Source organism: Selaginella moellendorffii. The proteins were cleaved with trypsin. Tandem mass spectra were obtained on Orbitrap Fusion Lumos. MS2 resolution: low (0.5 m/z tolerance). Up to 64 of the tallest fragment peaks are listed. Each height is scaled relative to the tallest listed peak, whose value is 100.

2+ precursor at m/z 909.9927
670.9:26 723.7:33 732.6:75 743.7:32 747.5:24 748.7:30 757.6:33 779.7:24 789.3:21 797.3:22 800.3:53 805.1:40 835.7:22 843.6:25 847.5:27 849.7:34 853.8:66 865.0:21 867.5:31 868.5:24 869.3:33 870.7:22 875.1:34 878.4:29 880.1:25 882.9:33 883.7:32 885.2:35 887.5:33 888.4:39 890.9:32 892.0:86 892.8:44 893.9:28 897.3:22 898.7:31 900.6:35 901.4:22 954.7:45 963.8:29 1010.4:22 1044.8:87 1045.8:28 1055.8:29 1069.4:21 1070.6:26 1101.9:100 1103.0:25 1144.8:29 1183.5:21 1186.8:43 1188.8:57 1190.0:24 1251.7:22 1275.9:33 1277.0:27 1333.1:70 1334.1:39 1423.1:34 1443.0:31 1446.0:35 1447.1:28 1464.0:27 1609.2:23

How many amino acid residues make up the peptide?
A total of 18 residues.

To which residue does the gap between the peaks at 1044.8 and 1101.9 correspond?
The interval measures 57.1 and matches glycine (G), residue mass 57.0.

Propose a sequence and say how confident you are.
- LPYLGSSGPGFALLEAAR [99%]

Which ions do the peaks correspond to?
y7 at 743.7 | y10 at 1044.8 | y11 at 1101.9 | y12 at 1188.8 | y13 at 1275.9 | y14 at 1333.1 | y15 at 1446.0 | y15++ at 723.7 | y16++ at 805.1 | y17++ at 853.8 | b8-H2O at 757.6 | a8 at 747.5 | y10 M+1 at 1045.8 | y11 M+1 at 1103.0 | y12 M+1 at 1190.0 | y13 M+1 at 1277.0 | y14 M+1 at 1334.1 | y15 M+1 at 1447.1

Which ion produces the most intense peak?
The peak at m/z 1101.9 is assigned to y11, which represents the last 11 residues (GPGFALLEAAR), charge 1+.

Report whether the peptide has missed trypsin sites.
None present.